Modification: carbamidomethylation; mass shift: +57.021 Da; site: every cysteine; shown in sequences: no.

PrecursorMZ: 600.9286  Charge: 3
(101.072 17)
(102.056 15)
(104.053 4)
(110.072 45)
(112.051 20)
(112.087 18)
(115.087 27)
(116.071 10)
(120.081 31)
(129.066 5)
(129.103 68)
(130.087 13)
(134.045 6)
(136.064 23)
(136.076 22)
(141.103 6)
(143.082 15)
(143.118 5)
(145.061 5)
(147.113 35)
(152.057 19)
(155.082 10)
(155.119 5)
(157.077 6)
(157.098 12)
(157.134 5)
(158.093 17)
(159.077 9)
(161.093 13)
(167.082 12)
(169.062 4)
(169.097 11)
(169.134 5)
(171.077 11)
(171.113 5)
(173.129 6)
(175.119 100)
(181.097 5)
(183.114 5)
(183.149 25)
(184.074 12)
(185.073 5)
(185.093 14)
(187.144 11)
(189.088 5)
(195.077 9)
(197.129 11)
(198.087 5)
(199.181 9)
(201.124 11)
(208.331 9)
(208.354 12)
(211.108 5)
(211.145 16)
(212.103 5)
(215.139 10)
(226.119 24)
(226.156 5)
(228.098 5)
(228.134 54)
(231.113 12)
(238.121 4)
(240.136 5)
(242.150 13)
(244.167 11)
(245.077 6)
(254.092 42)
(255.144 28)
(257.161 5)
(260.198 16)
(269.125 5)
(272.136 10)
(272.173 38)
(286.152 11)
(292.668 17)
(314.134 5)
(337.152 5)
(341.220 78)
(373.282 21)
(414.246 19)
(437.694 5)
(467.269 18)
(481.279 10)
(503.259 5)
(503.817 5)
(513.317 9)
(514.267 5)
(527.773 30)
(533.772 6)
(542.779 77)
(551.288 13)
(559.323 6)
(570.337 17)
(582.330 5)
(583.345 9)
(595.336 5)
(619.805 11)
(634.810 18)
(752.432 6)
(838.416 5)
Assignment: none found
Measured neutral mass: 1799.764 Da

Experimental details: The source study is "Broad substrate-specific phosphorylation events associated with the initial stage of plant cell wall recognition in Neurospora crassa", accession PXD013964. Sample organism: Neurospora crassa. Recorded for this sample: strain: FGSC 2489; genotype: wild type; medium: Vogel's salts, pre-grown on 2% sucrose; treatment: glucomannodextrins; dose: 2 mM; time: 2 minute; extract: IMAC phosphopeptide enrichment. Data acquired on Q Exactive.